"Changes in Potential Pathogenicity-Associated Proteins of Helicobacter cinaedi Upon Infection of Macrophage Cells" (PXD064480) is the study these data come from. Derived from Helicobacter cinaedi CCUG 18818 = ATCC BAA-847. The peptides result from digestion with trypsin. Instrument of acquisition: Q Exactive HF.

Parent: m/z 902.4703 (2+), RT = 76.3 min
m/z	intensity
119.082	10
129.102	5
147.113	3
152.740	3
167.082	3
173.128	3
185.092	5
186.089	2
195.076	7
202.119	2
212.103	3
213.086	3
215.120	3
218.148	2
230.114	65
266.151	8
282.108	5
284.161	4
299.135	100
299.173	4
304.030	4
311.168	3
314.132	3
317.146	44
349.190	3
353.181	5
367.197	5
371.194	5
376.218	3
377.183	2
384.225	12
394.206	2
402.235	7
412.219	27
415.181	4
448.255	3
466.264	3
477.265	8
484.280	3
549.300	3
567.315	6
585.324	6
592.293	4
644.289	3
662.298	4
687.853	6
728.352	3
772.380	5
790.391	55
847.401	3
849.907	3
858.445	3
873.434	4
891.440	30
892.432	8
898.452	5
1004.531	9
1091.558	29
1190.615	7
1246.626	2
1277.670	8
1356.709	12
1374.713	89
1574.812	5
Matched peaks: {"147.11": "y1 +K", "376.22": "y3 +TQ", "477.27": "y4 +T", "592.29": "y5 +D", "790.39": "y7 +PT", "891.44": "y8 +T", "1004.53": "y9 +I", "1091.56": "y10 +S", "1190.62": "y11 +V", "1277.67": "y12 +S", "1374.71": "y13 +P", "687.85": "y13^2+", "1574.81": "y15 +SI", "230.11": "b2 +TQ", "317.15": "b3 +S", "129.10": "y1-H2O", "772.38": "y7-H2O", "873.43": "y8-H2O", "1356.71": "y13-H2O", "212.10": "b2-H2O", "213.09": "b2-NH3", "299.14": "b3-H2O", "412.22": "b4-H2O", "202.12": "a2", "167.08": "internal PS-H2O", "185.09": "internal PS", "266.15": "internal PSV-H2O", "284.16": "internal PSV", "314.13": "internal PTD", "371.19": "internal PSVS", "415.18": "internal TPTD", "585.32": "internal PSVSIT", "644.29": "internal PTDTTQ"}
Ranking:
* TQSIPSVSITPTDTTQK | almost certain, 99%
Elemental formula: C76H130N20O30
Theoretical neutral mass: 1802.9262 Da
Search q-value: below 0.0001
Protein: Diguanylate cyclase (GGDEF) domain protein (HCBAA847_0436, A0AAI8MLB4)
Protein positions: 31-47
Protein's organism: Helicobacter cinaedi